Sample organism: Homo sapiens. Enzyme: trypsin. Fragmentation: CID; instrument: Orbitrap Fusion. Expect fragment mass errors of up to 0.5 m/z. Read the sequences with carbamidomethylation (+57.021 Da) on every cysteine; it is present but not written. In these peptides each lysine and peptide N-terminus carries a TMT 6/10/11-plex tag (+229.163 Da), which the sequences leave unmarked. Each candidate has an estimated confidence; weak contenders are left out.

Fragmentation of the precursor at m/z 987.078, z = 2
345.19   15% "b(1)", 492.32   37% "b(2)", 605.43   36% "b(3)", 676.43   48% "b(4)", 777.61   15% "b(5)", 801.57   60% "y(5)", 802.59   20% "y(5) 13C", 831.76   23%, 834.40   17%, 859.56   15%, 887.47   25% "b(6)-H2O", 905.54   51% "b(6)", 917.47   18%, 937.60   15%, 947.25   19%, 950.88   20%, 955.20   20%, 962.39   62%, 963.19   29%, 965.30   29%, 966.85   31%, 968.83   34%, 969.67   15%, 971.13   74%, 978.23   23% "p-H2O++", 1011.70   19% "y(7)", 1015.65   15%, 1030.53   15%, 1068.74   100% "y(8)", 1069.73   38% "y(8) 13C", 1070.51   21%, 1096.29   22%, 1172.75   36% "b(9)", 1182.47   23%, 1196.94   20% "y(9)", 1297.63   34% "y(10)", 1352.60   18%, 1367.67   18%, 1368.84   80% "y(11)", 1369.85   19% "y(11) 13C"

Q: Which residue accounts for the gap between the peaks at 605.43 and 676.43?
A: The distance between the peaks is 71.00, which fits the residue mass of alanine (A), 71.04.

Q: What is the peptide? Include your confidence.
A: DFIATQGPLPNTLK (99%)

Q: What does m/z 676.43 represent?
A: For m/z 676.43, the assignment is b(4): the first 4 residues (DFIA), charge 1+.

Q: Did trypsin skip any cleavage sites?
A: No, none.

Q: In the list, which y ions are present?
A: y5, y7, y8, y9, y10 and y11.

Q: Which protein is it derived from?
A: Receptor-type tyrosine-protein phosphatase eta (PTPRJ, Q12913), residues 1108 to 1121.